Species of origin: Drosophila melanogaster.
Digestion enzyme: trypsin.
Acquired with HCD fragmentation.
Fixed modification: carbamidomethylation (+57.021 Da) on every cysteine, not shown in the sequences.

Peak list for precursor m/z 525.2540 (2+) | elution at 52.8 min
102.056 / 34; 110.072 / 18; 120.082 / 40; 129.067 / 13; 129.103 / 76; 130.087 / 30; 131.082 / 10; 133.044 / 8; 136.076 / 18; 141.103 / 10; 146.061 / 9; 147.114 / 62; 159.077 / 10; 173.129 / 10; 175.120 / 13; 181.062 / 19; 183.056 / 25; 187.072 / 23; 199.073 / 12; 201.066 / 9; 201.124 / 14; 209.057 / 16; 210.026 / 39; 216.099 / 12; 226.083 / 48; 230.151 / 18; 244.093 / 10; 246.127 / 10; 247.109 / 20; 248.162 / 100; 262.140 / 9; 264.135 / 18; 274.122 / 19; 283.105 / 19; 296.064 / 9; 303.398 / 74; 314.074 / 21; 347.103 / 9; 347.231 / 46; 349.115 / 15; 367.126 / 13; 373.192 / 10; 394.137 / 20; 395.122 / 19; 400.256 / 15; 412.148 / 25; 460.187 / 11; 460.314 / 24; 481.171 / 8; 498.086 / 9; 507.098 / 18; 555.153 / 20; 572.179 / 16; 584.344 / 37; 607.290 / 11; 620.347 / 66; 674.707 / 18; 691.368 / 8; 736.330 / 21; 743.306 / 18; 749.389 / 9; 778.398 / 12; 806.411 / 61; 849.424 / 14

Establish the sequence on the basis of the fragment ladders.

The precursor has m/z 525.2540 and charge 2+, which gives a neutral mass of 1048.493 Da.

The y ladder begins at 19.018 (water plus a proton) and is read from the C-terminus:
y1 147.114: +128.096 = K
y2 248.162: +101.048 = T
y3 347.231: +99.069 = V
y4 460.314: +113.083 = L/I
y5 620.347: +160.033 = C(+57.02)
y6 749.389: +129.042 = E
y7 806.411: +57.022 = G
From the end of the y ladder to the whole peptide (MH+): 243.09 = a gap (could be D + Q, or E + N, or G + W, in either order)

Partial sequence: [243.09]GECLVTK. L = Leu or Ile.

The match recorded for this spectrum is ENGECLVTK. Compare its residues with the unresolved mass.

Gap 243.09 -> EN (243.086)
Its calculated mass is 1048.486 Da, and the precursor gives 1048.493.

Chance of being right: 99%
Fragment ions: {"a1": 102.056, "y1-H2O": 129.103, "y1-NH3": 130.087, "Imm-C(cam)": 133.044, "y1": 147.114, "a2": 216.099, "b2-H2O": 226.083, "y2-H2O": 230.151, "b2": 244.093, "y2": 248.162, "b3-H2O": 283.105, "internal GEC": 347.103, "y3": 347.231, "internal CLV": 373.192, "b4-H2O": 412.148, "internal GECL": 460.187, "y4": 460.314, "b5-H2O": 572.179, "y5": 620.347, "y6": 749.389, "y7": 806.411}